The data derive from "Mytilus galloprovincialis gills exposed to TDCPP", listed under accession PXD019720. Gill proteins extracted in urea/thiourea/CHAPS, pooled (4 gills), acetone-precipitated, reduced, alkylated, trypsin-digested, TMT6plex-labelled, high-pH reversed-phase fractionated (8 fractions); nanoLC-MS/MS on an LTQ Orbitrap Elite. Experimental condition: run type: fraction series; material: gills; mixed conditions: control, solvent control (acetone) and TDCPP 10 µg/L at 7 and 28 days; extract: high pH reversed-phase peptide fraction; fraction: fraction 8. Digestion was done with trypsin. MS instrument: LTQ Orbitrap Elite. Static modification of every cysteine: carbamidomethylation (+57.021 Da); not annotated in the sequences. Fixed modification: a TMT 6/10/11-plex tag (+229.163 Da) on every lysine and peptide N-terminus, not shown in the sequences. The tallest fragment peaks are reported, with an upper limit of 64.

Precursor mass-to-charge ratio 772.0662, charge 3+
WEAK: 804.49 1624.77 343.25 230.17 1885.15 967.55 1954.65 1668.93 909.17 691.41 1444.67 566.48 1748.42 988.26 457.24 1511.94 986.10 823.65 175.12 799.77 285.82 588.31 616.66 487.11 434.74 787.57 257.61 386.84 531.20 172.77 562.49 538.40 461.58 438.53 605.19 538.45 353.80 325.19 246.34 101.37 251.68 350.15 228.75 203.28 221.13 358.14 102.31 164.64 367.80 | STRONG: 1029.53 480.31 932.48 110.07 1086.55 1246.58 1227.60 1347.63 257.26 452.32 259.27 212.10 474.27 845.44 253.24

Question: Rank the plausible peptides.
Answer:
- LHPNLYTCGPSGSINPTTR | near certain

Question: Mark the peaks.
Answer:
- 110.07: imm. H
- 175.12: y1
- 212.10: internal PN
- 230.17: intact tag
- 325.19: internal PNL
- 343.25: b1
- 452.32: a2
- 457.24: y4-NH3
- 474.27: y4
- 480.31: b2
- 588.31: y5
- 691.41: b4
- 804.49: b5
- 845.44: y8
- 932.48: y9
- 967.55: b6
- 1029.53: y10
- 1086.55: y11
- 1246.58: y12
- 1347.63: y13

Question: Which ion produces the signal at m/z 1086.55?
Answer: That's y11 at m/z 1086.55, in other words the last 11 residues (GPSGSINPTTR), charge 1+.

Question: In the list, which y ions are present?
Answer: y1, y4, y5, y8, y9, y10, y11, y12 and y13.

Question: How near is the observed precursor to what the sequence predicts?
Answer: From the calculated m/z, 772.0652, an error of +1.3 ppm follows.

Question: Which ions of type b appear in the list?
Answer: b1, b2, b4, b5 and b6.